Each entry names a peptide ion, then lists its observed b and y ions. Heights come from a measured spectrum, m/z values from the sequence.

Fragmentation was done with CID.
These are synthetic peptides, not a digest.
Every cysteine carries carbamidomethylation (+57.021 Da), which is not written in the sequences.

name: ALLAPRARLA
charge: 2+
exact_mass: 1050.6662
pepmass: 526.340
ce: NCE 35
masses: [185.128, 298.213, 311.705, 342.219, 359.240, 369.250, 377.738, 425.275, 430.277, 434.280, 466.302, 481.817, 490.822, 586.378, 622.404, 683.431, 693.441, 754.468, 849.542, 867.552]
heights: [11, 16, 1, 7, 2, 10, 6, 39, 8, 18, 4, 38, 100, 2, 4, 10, 3, 4, 1, 3]
label: ["b2", "b3", "b6^2+", "y6^2+", "y3", "b4", "y7^2+", "b8^2+", "y4", "y8^2+", "b5", "b9^2+", "y9^2+", "y5", "b6", "y6", "b7", "y7", "b8", "y8"]

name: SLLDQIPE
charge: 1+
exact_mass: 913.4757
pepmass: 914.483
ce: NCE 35
masses: [429.234, 557.293, 670.377, 767.430]
heights: [3, 6, 100, 1]
label: ["b4", "b5", "b6", "b7"]

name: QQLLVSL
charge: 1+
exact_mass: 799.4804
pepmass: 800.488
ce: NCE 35
masses: [257.124, 318.202, 370.208, 431.286, 483.293, 544.370, 582.361, 669.393]
heights: [3, 2, 9, 2, 18, 18, 100, 39]
label: ["b2", "y3", "b3", "y4", "b4", "y5", "b5", "b6"]

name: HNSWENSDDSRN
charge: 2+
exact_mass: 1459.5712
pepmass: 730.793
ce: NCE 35
masses: [252.109, 339.141, 376.194, 491.221, 525.220, 561.726, 606.248, 654.263, 662.263, 664.766, 693.280, 768.306, 807.323, 855.338, 936.365, 970.365, 1085.392, 1122.445, 1209.477, 1323.520]
heights: [42, 6, 95, 35, 6, 5, 11, 25, 12, 59, 18, 11, 48, 5, 45, 30, 100, 39, 95, 43]
label: ["b2", "b3", "y3", "y4", "b4", "y9^2+", "y5", "b5", "y11^2+", "b11^2+", "y6", "b6", "y7", "b7", "y8", "b8", "b9", "y9", "y10", "y11"]

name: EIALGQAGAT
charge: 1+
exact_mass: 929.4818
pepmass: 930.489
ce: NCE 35
masses: [314.171, 427.255, 447.220, 504.241, 612.335, 617.325, 683.372, 688.362, 740.394, 811.431]
heights: [1, 1, 2, 7, 11, 13, 23, 18, 24, 100]
label: ["b3", "b4", "y5", "y6", "b6", "y7", "b7", "y8", "b8", "b9"]

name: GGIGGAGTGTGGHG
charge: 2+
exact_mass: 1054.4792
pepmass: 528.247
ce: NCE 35
masses: [213.098, 228.134, 270.120, 285.156, 327.141, 342.177, 386.173, 413.214, 414.683, 428.189, 470.236, 471.225, 485.210, 490.731, 499.736, 571.283, 586.258, 628.305, 643.279, 714.317, 729.353, 771.338, 828.359]
heights: [2, 7, 2, 11, 9, 7, 5, 34, 19, 9, 5, 29, 35, 9, 2, 6, 22, 2, 100, 25, 4, 41, 65]
label: ["y2", "b3", "y3", "b4", "y4", "b5", "y10^2+", "b6", "y11^2+", "y5", "b7", "y12^2+", "y6", "b13^2+", "y13^2+", "b8", "y7", "b9", "y8", "y9", "b10", "y10", "y11"]

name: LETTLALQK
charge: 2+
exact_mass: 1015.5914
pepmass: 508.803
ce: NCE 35
masses: [243.134, 275.171, 344.182, 387.740, 388.255, 445.229, 452.261, 459.293, 558.313, 572.377, 629.350, 673.424, 742.435, 774.472, 870.493, 903.515]
heights: [34, 2, 7, 2, 7, 3, 1, 18, 6, 10, 4, 14, 3, 100, 4, 5]
label: ["b2", "y2", "b3", "y7^2+", "y3", "b4", "y8^2+", "y4", "b5", "y5", "b6", "y6", "b7", "y7", "b8", "y8"]

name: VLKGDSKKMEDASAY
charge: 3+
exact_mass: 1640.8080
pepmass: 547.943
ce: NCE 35
masses: [182.081, 253.118, 457.700, 513.303, 558.808, 565.263, 616.321, 651.288, 651.840, 695.356, 715.335, 730.874]
heights: [12, 4, 3, 12, 1, 25, 4, 2, 8, 18, 9, 100]
label: ["y1", "y2", "y8^2+", "b5", "b10^2+", "y10^2+", "b11^2+", "y12^2+", "b12^2+", "b13^2+", "y13^2+", "b14^2+"]

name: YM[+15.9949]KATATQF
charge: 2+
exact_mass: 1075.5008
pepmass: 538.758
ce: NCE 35
masses: [166.086, 255.623, 294.145, 311.106, 341.665, 383.708, 392.189, 395.193, 439.201, 456.218, 457.226, 466.230, 510.238, 567.277, 611.286, 638.314, 682.323, 766.409, 783.371, 911.429, 913.445]
heights: [11, 1, 21, 18, 1, 9, 4, 17, 24, 100, 3, 16, 11, 8, 22, 10, 32, 50, 31, 15, 6]
label: ["y1", "b4^2+", "y2", "b2", "b6^2+", "y7^2+", "b7^2+", "y3", "b3", "b8^2+", "y8^2+", "y4", "b4", "y5", "b5", "y6", "b6", "y7", "b7", "b8", "y8"]

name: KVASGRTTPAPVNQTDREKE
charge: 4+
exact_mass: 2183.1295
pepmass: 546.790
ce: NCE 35
masses: [281.153, 389.190, 427.242, 469.928, 485.277, 503.611, 510.241, 529.265, 533.804, 561.299, 583.338, 599.362, 600.306, 608.302, 629.317, 640.359, 643.820, 652.996, 676.326, 686.019, 692.347, 704.389, 742.871, 777.374, 812.426, 905.432, 954.998, 1019.475]
heights: [3, 1, 1, 1, 11, 1, 3, 2, 4, 2, 4, 2, 1, 6, 5, 4, 1, 75, 3, 100, 3, 2, 4, 5, 3, 5, 3, 2]
label: ["y4^2+", "y6^2+", "b13^3+", "b14^3+", "b10^2+", "b15^3+", "y8^2+", "y14^3+", "b11^2+", "y4", "b12^2+", "b6", "y16^3+", "y10^2+", "y17^3+", "b13^2+", "y11^2+", "y18^3+", "y5", "y19^3+", "y12^2+", "b14^2+", "y13^2+", "y6", "b16^2+", "y7", "b18^2+", "y8"]